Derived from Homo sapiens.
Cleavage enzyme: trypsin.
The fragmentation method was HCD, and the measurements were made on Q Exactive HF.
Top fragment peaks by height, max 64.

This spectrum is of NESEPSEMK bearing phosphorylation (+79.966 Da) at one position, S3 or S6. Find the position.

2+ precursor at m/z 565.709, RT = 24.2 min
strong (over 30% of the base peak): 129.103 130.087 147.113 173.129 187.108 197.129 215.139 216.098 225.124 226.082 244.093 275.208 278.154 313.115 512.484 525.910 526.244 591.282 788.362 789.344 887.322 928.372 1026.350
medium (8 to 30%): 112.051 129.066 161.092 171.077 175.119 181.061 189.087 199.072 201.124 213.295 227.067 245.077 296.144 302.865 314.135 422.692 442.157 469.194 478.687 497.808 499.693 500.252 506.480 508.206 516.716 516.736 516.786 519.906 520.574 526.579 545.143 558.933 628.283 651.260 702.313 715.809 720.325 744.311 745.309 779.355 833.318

The modified residue is S3: NES(ph)EPSEMK. ion(s): y5^2 at 296.144, y5 at 591.282 and y6 at 720.325 | fits: S3 | does not fit: S6.

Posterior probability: 99%
Marked peaks:
- y5, 591.28
- y1-H2O, 129.10
- y7-H3PO4, 789.34
- a2, 216.10
- y1, 147.11
- b2, 244.09
- y2, 278.15
- y1-NH3, 130.09
- b3-H3PO4, 313.12
- b2-H2O, 226.08
- y7, 887.32
- precursor-H3PO4^2, 516.72
- b2-NH3, 227.07
- y6, 720.33
- b4-H3PO4, 442.16
- y6-H2O, 702.31
- internal EPS, 314.14
- y5^2, 296.14